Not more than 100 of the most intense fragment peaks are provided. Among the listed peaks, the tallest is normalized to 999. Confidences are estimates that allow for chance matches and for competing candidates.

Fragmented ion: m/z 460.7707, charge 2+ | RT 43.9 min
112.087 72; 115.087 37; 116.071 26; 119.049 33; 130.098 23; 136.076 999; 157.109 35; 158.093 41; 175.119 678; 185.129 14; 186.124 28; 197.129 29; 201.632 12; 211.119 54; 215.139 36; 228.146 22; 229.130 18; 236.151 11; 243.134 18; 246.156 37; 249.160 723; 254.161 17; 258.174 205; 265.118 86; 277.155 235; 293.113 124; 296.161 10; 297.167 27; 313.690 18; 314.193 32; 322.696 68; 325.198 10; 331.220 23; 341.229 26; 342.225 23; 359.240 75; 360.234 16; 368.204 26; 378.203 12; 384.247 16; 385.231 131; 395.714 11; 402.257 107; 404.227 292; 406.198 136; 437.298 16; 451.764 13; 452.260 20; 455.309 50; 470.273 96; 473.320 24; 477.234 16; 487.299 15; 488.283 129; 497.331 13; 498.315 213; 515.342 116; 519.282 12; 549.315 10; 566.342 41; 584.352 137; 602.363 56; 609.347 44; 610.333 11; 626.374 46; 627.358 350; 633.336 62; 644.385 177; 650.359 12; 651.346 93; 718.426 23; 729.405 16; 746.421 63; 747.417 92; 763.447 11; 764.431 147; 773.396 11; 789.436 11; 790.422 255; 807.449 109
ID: LYEIARR
Confidence in the match: 0.99
Modified residues: none; Theoretical neutral mass: 919.5240 Da; Mass error: +3.1 ppm; Explained intensity: 79%; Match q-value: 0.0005; Neutral mass: 919.527 Da; Specificity: one end was not made by the enzyme; Order not shown by the fragments: none
Matched peaks:
* 112.087 = imm. R-NH3
* 136.076 = imm. Y
* 157.109 = y1-H2O
* 158.093 = y1-NH3
* 175.119 = y1
* 185.129 = internal IA
* 215.139 = internal EI-CO
* 228.146 = internal AR
* 243.134 = internal EI
* 249.160 = a2
* 258.174 = y4^2
* 265.118 = internal YE-CO
* 277.155 = b2
* 293.113 = internal YE
* 313.690 = y5-H2O^2
* 314.193 = y2-NH3
* 322.696 = y5^2
* 331.220 = y2
* 341.229 = internal IAR
* 378.203 = a3
* 384.247 = y3-H2O
* 385.231 = y3-NH3
* 395.714 = y6-NH3^2
* 402.257 = y3
* 404.227 = y6^2
* 406.198 = b3
* 451.764 = precursor-H2O^2
* 452.260 = precursor-NH3^2
* 470.273 = internal EIAR
* 477.234 = internal YEIA
* 497.331 = y4-H2O
* 498.315 = y4-NH3
* 515.342 = y4
* 519.282 = b4
* 626.374 = y5-H2O
* 627.358 = y5-NH3
* 644.385 = y5
* 718.426 = a6
* 746.421 = b6
* 789.436 = y6-H2O
* 790.422 = y6-NH3
* 807.449 = y6

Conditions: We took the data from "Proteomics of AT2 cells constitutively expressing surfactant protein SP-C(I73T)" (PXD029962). Source organism: Mus musculus. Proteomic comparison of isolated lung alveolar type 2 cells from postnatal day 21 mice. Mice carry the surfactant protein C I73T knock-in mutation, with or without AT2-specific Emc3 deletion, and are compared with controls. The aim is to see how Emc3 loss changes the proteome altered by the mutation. Experimental condition: strain: C57BL/6J; material: isolated lung alveolar type 2 cells; genotype: wild type (WT/CreERT). Digestion was done with trypsin. Precursors were fragmented using HCD; instrument: Q Exactive HF.